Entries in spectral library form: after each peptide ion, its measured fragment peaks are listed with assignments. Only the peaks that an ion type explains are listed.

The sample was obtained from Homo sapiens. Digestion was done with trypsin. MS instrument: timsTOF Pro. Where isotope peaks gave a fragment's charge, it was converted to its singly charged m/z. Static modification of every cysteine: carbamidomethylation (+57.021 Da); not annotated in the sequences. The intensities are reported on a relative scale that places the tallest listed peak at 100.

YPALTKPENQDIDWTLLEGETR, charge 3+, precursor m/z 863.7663
BEGIN PEAKS
445.24: 2 = b4
462.23: 6 = y4
546.29: 1 = b5
591.27: 9 = y5
674.39: 1 = b6
704.36: 11 = y6
817.44: 8 = y7
918.49: 9 = y8
1104.57: 5 = y9
1142.59: 1 = b10
1219.60: 4 = y10
1257.61: 6 = b11
1342.70: 1 = a12
1370.70: 6 = b12
1485.72: 8 = b13
1643.81: 2 = a14
1671.81: 4 = b14
1754.84: 2 = b15-H2O
1772.86: 6 = b15
1867.93: 3 = b16-H2O
1885.94: 5 = b16
1915.91: 2 = y16
1999.02: 4 = b17
2044.01: 1 = y17
2128.07: 5 = b18
2145.05: 3 = y18
2258.13: 2 = y19
2329.17: 5 = y20
2426.23: 4 = y21
2589.29: 100 = precursor
END PEAKS
Posterior probability: 0.99

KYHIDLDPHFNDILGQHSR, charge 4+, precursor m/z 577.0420
BEGIN PEAKS
399.21: 13 = y3
429.23: 17 = b3
441.89: 13 = y11^3
527.27: 18 = y4
542.31: 15 = b4
584.29: 100 = y5
611.26: 64 = PHFND internal
633.82: 10 = b10^2
697.38: 38 = y6
770.42: 14 = b6
885.45: 53 = b7
1039.53: 12 = y9
1420.71: 71 = y12
1495.70: 24 = b12
END PEAKS
Posterior probability: 0.99